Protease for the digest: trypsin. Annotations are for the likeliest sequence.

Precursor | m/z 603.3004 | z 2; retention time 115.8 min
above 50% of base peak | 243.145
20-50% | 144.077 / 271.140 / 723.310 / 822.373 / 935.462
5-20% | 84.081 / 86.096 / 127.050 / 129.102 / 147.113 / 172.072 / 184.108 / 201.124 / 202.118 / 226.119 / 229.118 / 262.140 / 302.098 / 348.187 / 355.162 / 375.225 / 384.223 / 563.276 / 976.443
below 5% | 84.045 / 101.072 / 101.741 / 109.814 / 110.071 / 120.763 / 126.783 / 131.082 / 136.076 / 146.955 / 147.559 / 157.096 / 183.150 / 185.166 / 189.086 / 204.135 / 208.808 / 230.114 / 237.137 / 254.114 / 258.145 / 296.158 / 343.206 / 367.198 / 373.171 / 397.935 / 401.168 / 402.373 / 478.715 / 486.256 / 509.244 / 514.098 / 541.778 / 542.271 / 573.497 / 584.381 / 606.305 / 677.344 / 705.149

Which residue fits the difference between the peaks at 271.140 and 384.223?
Here the gap is 113.083, a match for leucine or isoleucine (L/I) with its residue mass of 113.084.

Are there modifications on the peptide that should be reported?
Yes, carbamidomethylation on the N-terminus and carbamidomethylation on C5.

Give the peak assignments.
mz,ion
147.113,y1 +K
204.135,y2 +G
348.187,y4 +GS
563.276,y7 +GGT
723.310,y8 +C[Carbamidomethyl]
822.373,y9 +V
935.462,y10 +I
172.072,b1 +[Carbamidomethyl]-N
271.140,b2 +V
384.223,b3 +I
129.102,y1-H2O
254.114,b2-NH3
367.198,b3-NH3
144.077,a1
243.145,a2
84.081,imm. K-NH3
86.096,imm. L/I

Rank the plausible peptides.
[Carbamidomethyl]-NVIVC[Carbamidomethyl]GGTGSGK (strong)

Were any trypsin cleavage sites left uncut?
No, none.

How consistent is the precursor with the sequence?
The calculated value is m/z 603.3008, and the resulting error is -0.6 ppm.

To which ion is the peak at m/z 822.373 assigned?
Ion y9 is the peak at m/z 822.373: the last 9 residues (VCGGTGSGK), charge 1+.